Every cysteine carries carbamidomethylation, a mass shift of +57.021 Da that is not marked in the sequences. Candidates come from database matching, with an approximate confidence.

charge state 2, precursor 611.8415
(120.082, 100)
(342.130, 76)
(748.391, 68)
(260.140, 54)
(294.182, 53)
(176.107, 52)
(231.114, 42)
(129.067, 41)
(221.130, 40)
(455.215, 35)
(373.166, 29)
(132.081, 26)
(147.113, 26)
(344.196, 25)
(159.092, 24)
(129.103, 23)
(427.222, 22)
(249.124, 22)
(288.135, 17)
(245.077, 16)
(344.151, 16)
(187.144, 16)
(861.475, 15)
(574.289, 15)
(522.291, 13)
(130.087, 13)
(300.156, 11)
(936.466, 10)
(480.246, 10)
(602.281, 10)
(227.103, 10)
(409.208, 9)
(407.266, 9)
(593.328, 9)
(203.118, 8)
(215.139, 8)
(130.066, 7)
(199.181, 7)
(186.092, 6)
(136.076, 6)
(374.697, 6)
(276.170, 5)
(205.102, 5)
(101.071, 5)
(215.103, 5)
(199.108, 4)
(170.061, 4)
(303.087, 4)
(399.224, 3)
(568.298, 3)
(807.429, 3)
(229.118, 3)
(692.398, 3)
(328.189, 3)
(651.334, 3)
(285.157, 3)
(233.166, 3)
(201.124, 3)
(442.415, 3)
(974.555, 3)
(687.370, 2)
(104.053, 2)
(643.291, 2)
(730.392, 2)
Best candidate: FTILPEDLFK, 99%
Modifications: none; Formula: C60H91N11O16; Calculated monoisotopic mass: 1221.6645 Da; Mass error: +3.2 ppm; Intensity explained: 60%; Cleavages seen: 8 of 9; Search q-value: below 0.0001; Observed mass: 1221.668 Da; Order taken from the database: F1-T2
Assigned peaks: Imm-F at 120.08, y1-H2O at 129.10, y1-NH3 at 130.09, y1 at 147.11, internal TI-CO at 187.14, internal PE-CO at 199.11, internal DL-CO at 201.12, internal TI at 215.14, a2 at 221.13, internal PE at 227.10, internal DL at 229.12, b2-H2O at 231.11, internal ED at 245.08, b2 at 249.12, y2-H2O at 276.17, y2 at 294.18, internal PED at 342.13, b3-H2O at 344.20, y6^2 at 374.70, y3 at 407.27, internal LPED at 455.22, y4 at 522.29, internal PEDLF at 602.28, y5 at 651.33, y6 at 748.39, y7 at 861.48, y8 at 974.56
Probable co-eluting peptide: TWEDVLADFK, charge 2, m/z 612.30; its peaks: b2 at 288.14, y3 at 409.21, y4 at 480.25, y5 at 593.33, y6 at 692.40, y7 at 807.43, y8 at 936.47

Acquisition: The sample: material: cell pellet. For digestion, trypsin was used. Acquired on Q Exactive.